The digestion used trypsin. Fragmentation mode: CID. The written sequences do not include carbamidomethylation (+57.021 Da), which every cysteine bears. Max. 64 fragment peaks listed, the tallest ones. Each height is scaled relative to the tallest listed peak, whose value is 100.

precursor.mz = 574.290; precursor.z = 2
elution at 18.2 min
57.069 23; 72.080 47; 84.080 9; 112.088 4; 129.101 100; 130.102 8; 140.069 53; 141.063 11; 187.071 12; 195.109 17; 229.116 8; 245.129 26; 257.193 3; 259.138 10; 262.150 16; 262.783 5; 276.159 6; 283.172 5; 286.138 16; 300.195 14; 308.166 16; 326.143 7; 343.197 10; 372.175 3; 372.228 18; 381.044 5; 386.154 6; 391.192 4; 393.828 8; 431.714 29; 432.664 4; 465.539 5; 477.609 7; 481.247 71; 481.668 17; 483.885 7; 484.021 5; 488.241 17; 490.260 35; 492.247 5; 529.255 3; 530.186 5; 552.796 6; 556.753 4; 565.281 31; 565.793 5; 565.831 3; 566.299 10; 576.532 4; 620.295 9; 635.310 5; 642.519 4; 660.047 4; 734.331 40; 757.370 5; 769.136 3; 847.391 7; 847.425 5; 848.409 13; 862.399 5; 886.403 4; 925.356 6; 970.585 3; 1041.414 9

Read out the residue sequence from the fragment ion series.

The 2+ precursor at m/z 574.290 corresponds to a neutral mass of 1146.565 Da.

With water plus a proton (19.018) as the starting point, the y ladder from the C-terminus reads:
y2 262.150: +243.132 = maybe D + K, or R + S; order not shown
y3 391.192: +129.042 = E
y4 490.260: +99.068 = V
y6 734.331: +244.071 = maybe D + E, or M(+15.99) + P; order not shown
Mass difference, last y ion to MH+: 413.24 = unidentified residues

We read the b series from the N-terminus, starting from a proton (1.007):
b? 187.071: +186.064 = maybe W, or A + D, or E + G; order not shown
b? 286.138: +99.067 = V
b? 529.255: +243.117 = maybe D + K, or G + W, or R + S; order not shown
b? 757.370: +228.115 = maybe D + L/I, or E + V; order not shown
b? 886.403: +129.033 = E
Mass difference, last b ion to MH+ minus H2O: 243.16 = unidentified residues

Given the precursor mass, the b ion at 286.138 and the y ion at 734.331 break bonds that are 128.11 apart: K
Given the precursor mass, the b ion at 529.255 and the y ion at 734.331 break bonds that are 115.01 apart: D
Given the precursor mass, the b ion at 529.255 and the y ion at 490.260 break bonds that are 129.06 apart: E

Putting the steps together: <gap 186.064>VKDEVE<gap 243.132>. This is not a full sequence.

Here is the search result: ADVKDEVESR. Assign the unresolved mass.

186.064 Da is AD, whose residues add up to 186.064.
243.132 Da is SR, whose residues add up to 243.133.
The whole peptide comes to 1146.552 Da, against 1146.565 measured.

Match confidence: 90%
Ions assigned:
- 262.150: y2
- 391.192: y3
- 490.260: y4
- 734.331: y6
- 431.714: y7²⁺
- 481.247: y8²⁺
- 187.071: b2
- 286.138: b3
- 529.255: b5
- 757.370: b7
- 886.403: b8
- 565.281: prec-H2O²⁺
- 343.197: internal DVK
- 72.080: immonium V
- 84.080: immonium K-NH3